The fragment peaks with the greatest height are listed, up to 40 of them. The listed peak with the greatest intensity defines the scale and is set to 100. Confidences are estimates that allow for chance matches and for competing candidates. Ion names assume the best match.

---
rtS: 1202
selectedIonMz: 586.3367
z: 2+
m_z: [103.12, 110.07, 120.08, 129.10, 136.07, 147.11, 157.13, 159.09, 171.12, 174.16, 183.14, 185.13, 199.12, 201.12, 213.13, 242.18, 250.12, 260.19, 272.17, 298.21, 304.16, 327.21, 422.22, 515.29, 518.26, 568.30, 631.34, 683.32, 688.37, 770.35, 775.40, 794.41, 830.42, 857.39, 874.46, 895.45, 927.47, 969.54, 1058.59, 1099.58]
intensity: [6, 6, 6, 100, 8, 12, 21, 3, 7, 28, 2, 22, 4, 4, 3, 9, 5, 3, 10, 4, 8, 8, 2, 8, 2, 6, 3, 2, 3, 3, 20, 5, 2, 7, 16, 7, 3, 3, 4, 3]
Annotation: 129.10 = y1-H2O | 147.11 = y1 | 157.13 = a2 | 185.13 = b2 | 298.21 = b3 | 688.37 = y6 | 775.40 = y7 | 874.46 = y8 | 895.45 = b9-NH3 | 969.54 = y9-H2O | 1058.59 = y10
ID: IAIVSNANEIK [99%]
Modifications: none
Backbone bonds with an ion: 6 of 10
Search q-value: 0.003
Order taken from the database: N6-I10

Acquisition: Digest: trypsin.